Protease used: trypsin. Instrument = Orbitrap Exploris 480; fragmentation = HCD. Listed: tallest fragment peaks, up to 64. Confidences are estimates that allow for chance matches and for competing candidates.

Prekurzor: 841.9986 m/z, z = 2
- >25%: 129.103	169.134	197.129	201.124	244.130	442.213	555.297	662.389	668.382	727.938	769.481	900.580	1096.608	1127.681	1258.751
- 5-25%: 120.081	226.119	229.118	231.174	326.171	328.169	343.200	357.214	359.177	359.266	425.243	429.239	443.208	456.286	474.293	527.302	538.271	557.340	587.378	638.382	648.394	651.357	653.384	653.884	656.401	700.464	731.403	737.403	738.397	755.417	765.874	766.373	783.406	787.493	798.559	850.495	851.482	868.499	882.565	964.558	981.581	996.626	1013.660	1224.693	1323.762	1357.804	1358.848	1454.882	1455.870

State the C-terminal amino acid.
The residue is leucine or isoleucine (L/I).

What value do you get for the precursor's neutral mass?
Result 1681.983 Da; calc: (m/z − 1.00728) × 2.

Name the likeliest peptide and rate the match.
1. DIPVMNIISLLDKVI, 0.99

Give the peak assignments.
201.12: a2; 197.13: int(PV); 169.13: int(PV-CO); 555.30: int(PVMNI); 727.94: y13(2+); 1258.75: y11; 668.38: int(PVMNII); 1096.61: b10; 244.13: int(DK); 442.21: int(PVMN); 900.58: y8; 769.48: y7-H2O; 787.49: y7; 326.17: b3; 1454.88: y13; 328.17: int(PVM); 229.12: b2; 766.37: b7-NH3; 359.27: y3; 755.42: a7; 456.29: y4-H2O; 231.17: y2; 996.63: y9-NH3; 474.29: y4; 783.41: b7; 587.38: y5; 1013.66: y9; 882.57: y8-H2O; 538.27: b5-H2O; 359.18: int(MNI); 1357.80: y12; 343.20: int(DKV); 425.24: b4; 357.21: int(LDK); 700.46: y6

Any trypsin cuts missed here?
Missed after K13; count 1.

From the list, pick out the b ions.
b2, b3, b4, b7 and b10.

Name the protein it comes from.
Uncharacterized iron-sulfur protein MMP1067 (MMP1067, Q6LYC4, Methanococcus maripaludis), residues 480 to 494.